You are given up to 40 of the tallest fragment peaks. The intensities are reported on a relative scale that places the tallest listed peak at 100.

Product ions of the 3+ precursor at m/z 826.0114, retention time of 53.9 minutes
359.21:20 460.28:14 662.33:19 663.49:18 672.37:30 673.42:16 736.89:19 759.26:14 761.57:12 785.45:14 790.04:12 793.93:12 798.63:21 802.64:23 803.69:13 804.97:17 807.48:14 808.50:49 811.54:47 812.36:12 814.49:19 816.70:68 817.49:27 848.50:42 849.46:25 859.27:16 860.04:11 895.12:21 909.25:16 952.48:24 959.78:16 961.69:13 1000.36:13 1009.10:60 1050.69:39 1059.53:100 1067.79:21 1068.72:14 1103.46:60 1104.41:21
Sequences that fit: {"AEDTNATENNDNGEEIADITPEN": "60%", "none of these": "40%"}
Measured neutral mass: 2475.012 Da
Fragment annotation: y3+ (359.21), y4+ (460.28), y7+ (759.26), b16++ (859.27), b17++ (895.12), b18++ (952.48), b19++ (1009.10), b20++ (1059.53), b15-H2O++ (793.93), b20-H2O++ (1050.69)

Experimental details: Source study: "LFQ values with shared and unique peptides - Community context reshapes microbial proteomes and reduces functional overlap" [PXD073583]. Synthetic consortia of gut-derived bacteria were grown as single cultures, pairwise cultures and four-member communities in YCFA medium with wheat straw fiber or fructose as the carbon source. Proteomes of cell pellets and supernatants were profiled to test how community partners, versus carbon source, shape each species' protein abundance and functional overlap. Experimental condition: medium: YCFA medium. Proteins were cut into peptides with trypsin. Which fragmentation method? CID. Fragment masses are of low resolution, good to about 0.5 m/z.